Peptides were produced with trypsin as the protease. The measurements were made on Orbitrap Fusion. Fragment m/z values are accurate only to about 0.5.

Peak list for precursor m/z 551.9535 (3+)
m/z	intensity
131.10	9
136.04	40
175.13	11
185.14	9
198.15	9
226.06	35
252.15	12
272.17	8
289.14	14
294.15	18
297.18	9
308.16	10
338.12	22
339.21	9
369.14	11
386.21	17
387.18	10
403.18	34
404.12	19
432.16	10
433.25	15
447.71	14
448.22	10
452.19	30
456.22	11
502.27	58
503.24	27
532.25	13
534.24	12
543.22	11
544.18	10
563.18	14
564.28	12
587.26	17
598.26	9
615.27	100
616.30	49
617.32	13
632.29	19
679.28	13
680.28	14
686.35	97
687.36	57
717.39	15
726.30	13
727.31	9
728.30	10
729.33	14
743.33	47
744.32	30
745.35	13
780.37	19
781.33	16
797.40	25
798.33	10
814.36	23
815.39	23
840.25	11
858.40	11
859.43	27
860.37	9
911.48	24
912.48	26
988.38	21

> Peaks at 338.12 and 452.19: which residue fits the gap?
The gap comes to 114.07. The residue that fits is asparagine (N), residue mass 114.04.

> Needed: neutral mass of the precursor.
1652.839 Da, obtained as 3 × (m/z − 1.00728).

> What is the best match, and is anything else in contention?
SLHNYQPQALVNNR, 99%

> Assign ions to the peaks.
615.27: b5 or y5
686.35: y6
502.27: y4
687.36: y6 iso1
743.33: b6
136.04: imm. Y
403.18: y3
452.19: b4
797.40: y7-NH3
911.48: y8
814.36: y7
338.12: b3
587.26: a5
289.14: y2
726.30: b6-NH3
456.22: y8++
175.13: y1
798.33: y7-NH3 iso1
308.16: b5++ or y5++
598.26: b5-NH3 or y5-NH3

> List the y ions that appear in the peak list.
y1, y2, y3, y4, y6, y7 and y8.

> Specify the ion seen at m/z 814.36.
m/z 814.36 = y7; the last 7 residues (QALVNNR), charge 1+.